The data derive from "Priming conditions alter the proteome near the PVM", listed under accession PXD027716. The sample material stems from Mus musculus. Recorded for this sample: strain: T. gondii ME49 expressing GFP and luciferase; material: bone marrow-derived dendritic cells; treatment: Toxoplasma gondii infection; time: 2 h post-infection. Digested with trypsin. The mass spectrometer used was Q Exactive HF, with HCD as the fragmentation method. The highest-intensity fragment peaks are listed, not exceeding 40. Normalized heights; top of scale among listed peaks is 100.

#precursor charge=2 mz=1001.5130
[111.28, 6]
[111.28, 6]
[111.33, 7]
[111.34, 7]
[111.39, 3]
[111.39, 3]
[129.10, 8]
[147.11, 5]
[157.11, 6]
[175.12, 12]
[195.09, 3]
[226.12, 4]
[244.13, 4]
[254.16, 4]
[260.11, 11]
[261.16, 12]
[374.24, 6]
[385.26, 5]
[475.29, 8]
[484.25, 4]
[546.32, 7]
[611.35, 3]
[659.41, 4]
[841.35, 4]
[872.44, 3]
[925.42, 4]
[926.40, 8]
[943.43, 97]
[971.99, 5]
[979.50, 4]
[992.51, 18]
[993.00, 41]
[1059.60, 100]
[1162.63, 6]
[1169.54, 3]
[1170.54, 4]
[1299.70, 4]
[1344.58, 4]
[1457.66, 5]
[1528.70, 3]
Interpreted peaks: 175.12 = y1 +R; 1059.60 = y10; 254.16 = b2 +RP; 484.25 = b4 +TE; 943.43 = b8; 157.11 = y1-H2O; 925.42 = b8-H2O; 926.40 = b8-NH3; 992.51 = precursor-H2O++; 993.00 = precursor-NH3++; 226.12 = internal PQ
Best hit: RPTEIC[Carbamidomethyl]ADPQFIIGGATR
ID confidence: toss-up